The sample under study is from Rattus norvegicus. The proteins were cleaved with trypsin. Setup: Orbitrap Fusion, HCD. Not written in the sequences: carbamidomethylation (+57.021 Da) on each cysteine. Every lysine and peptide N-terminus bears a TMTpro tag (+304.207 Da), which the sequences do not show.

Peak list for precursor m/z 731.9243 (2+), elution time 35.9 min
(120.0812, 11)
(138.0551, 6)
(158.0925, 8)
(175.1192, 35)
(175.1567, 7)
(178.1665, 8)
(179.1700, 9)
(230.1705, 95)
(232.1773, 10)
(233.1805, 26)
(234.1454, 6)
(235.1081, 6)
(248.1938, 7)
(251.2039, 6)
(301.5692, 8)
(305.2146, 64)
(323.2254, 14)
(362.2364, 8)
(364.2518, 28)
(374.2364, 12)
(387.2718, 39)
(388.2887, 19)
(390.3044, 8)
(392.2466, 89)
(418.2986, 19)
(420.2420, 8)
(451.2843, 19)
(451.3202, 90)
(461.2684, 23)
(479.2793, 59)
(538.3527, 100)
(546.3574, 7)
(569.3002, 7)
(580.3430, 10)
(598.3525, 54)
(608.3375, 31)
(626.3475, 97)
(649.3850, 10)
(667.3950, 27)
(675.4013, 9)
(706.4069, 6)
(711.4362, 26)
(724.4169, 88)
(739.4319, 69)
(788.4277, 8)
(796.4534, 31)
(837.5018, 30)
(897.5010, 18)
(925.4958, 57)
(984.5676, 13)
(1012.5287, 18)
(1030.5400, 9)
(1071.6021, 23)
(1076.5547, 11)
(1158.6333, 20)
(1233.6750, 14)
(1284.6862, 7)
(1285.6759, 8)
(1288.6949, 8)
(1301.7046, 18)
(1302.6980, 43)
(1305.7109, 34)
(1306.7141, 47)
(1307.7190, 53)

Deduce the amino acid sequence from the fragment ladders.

A neutral mass of 1461.834 Da follows from the precursor at m/z 731.9243 with charge 2+.

y series, reading in from the C-terminus, initial value water plus a proton (19.018):
y1 451.3202: +432.3024 = K(+304.21)
y2 538.3527: +87.0325 = S
y3 667.3950: +129.0423 = E
y4 724.4169: +57.0219 = G
y5 837.5018: +113.0849 = L/I
y6 984.5676: +147.0658 = F
y7 1071.6021: +87.0345 = S
Gap from the last y ion to MH+: 391.24 = S with the terminal +304.21

b series read N-terminus first; origin at a proton (1.007):
b1 392.2466: +391.2393 = S with the terminal +304.21
b2 479.2793: +87.0327 = S
b3 626.3475: +147.0682 = F
b4 739.4319: +113.0844 = L/I
b5 796.4534: +57.0215 = G
b6 925.4958: +129.0424 = E
b7 1012.5287: +87.0329 = S
Last b ion to whole peptide (MH+, less water): 432.30 = K(+304.21)

Matched to SSFLGESK, 1461.832 Da calc. Caveat: nothing in these steps tells L from I.

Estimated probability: 0.99
Annotated peaks: 538.3527 = y2, 626.3475 = b3, 451.3202 = y1, 392.2466 = b1, 724.4169 = y4, 739.4319 = b4, 305.2146 = whole tag, 479.2793 = b2, 925.4958 = b6, 598.3525 = a3, 608.3375 = b3-H2O, 796.4534 = b5, 837.5018 = y5, 364.2518 = a1, 667.3950 = y3, 711.4362 = a4, 1071.6021 = y7, 461.2684 = b2-H2O, 451.2843 = a2, 897.5010 = a6, 1012.5287 = b7, 984.5676 = y6, 120.0812 = Imm-F, 649.3850 = y3-H2O, 706.4069 = y4-H2O, 235.1081 = int SF